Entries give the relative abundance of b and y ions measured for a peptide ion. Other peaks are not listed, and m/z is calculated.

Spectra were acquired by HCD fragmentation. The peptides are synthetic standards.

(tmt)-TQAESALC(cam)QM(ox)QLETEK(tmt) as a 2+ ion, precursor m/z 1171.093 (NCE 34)
331.218 ... 38.0 b1
376.276 ... 100.0 y1
459.276 ... 48.0 b2
505.318 ... 48.0 y2
530.314 ... 46.0 b3
606.366 ... 94.0 y3
659.356 ... 89.0 b4
735.409 ... 61.0 y4
746.388 ... 46.0 b5
817.425 ... 75.0 b6
848.493 ... 32.0 y5
930.509 ... 74.0 b7
976.551 ... 25.0 y6
1090.540 ... 28.0 b8
1123.587 ... 7.0 y7
1218.599 ... 26.0 b9
1251.645 ... 5.0 y8
1365.634 ... 5.0 b10
1411.676 ... 10.0 y9
1524.760 ... 5.0 y10

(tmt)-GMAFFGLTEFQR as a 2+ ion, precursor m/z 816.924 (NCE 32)
175.119 ... 100.0 y1
287.192 ... 49.0 b1
303.178 ... 15.0 y2
418.232 ... 78.0 b2
450.246 ... 83.0 y3
489.269 ... 94.0 b3
579.289 ... 12.0 y4
636.338 ... 90.0 b4
680.336 ... 23.0 y5
783.406 ... 61.0 b5
793.420 ... 11.0 y6
840.428 ... 76.0 b6
850.442 ... 59.0 y7
953.512 ... 63.0 b7
997.510 ... 63.0 y8
1054.559 ... 41.0 b8
1144.579 ... 57.0 y9
1183.602 ... 89.0 b9
1215.616 ... 63.0 y10
1330.670 ... 31.0 b10
1346.656 ... 27.0 y11
1458.729 ... 39.0 b11

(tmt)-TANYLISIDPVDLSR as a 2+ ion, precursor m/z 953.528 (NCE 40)
175.119 ... 31.0 y1
262.151 ... 5.0 y2
331.218 ... 23.0 b1
375.235 ... 49.0 y3
402.255 ... 13.0 b2
490.262 ... 5.0 y4
516.298 ... 32.0 b3
589.330 ... 1.0 y5
679.361 ... 34.0 b4
686.383 ... 100.0 y6
792.445 ... 27.0 b5
801.410 ... 2.0 y7
905.529 ... 10.0 b6
992.561 ... 6.0 b7
1001.526 ... 2.0 y9
1105.646 ... 1.0 b8
1114.610 ... 3.0 y10
1220.672 ... 5.0 b9
1227.694 ... 2.0 y11

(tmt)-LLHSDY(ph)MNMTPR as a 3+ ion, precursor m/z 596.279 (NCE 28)
175.119 ... 9.0 y1
272.172 ... 44.0 y2
297.202 ... 54.0 b3++
340.718 ... 31.0 b4++
343.254 ... 8.0 b1
373.219 ... 34.0 y3
375.175 ... 1.0 y6++
398.232 ... 73.0 b5++
456.338 ... 46.0 b2
504.260 ... 22.0 y4
519.747 ... 100.0 b6++
554.204 ... 2.0 y8++
585.267 ... 34.0 b7++
593.397 ... 50.0 b3
597.720 ... 31.0 y9++
618.303 ... 43.0 y5
642.288 ... 54.0 b8++
666.249 ... 7.0 y10++
680.429 ... 3.0 b4
707.809 ... 11.0 b9++
749.343 ... 27.0 y6
758.332 ... 5.0 b10++
795.456 ... 2.0 b5
806.859 ... 2.0 b11++
992.373 ... 12.0 y7
1038.486 ... 1.0 b6
1107.400 ... 8.0 y8
1194.432 ... 9.0 y9

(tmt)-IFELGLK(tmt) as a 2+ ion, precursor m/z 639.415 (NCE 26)
343.254 ... 93.0 b1
376.276 ... 41.0 y1
489.360 ... 6.0 y2
490.323 ... 24.0 b2
546.381 ... 68.0 y3
619.365 ... 68.0 b3
659.465 ... 77.0 y4
732.449 ... 57.0 b4
788.508 ... 19.0 y5
789.471 ... 10.0 b5
902.555 ... 20.0 b6
935.576 ... 100.0 y6

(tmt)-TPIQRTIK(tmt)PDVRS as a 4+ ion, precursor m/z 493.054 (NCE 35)
331.218 ... 10.6 b1
361.219 ... 57.5 y3
413.261 ... 4.3 b5++
465.782 ... 2.1 y6++
466.306 ... 6.4 b8+++
522.324 ... 6.4 y7++
536.999 ... 100.0 b10+++
541.355 ... 6.4 b3
547.000 ... 4.3 y12+++
570.022 ... 4.3 b11+++
572.848 ... 4.3 y8++

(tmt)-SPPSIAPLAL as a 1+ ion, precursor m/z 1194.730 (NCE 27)
317.202 ... 10.0 b1
413.276 ... 5.0 y4
484.313 ... 3.0 y5
598.340 ... 9.0 b4
711.424 ... 38.0 b5
781.482 ... 3.0 y8
782.461 ... 88.0 b6
878.535 ... 100.0 y9
879.514 ... 5.0 b7
992.598 ... 12.0 b8
1063.635 ... 18.0 b9

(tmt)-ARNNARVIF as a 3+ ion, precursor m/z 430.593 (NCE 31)
166.086 ... 100.0 y1
229.158 ... 31.2 b2++
279.170 ... 15.6 y2
286.179 ... 12.5 b3++
301.207 ... 9.4 b1
343.201 ... 18.8 b4++
378.719 ... 31.2 b5++
456.770 ... 15.6 b6++
495.286 ... 9.4 y8++
506.304 ... 9.4 b7++
534.340 ... 12.5 y4
562.846 ... 3.1 b8++
605.377 ... 25.0 y5
719.420 ... 21.9 y6
833.463 ... 21.9 y7

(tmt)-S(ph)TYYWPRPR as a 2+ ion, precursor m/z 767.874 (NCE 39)
175.119 ... 75.0 y1
263.166 ... 4.0 y4++
272.172 ... 100.0 y2
397.169 ... 20.0 b1
428.273 ... 6.0 y3
525.326 ... 51.0 y4
569.793 ... 6.0 y8++
661.280 ... 6.0 b3
711.405 ... 28.0 y5
824.343 ... 8.0 b4
874.468 ... 13.0 y6
1037.532 ... 11.0 y7
1138.579 ... 12.0 y8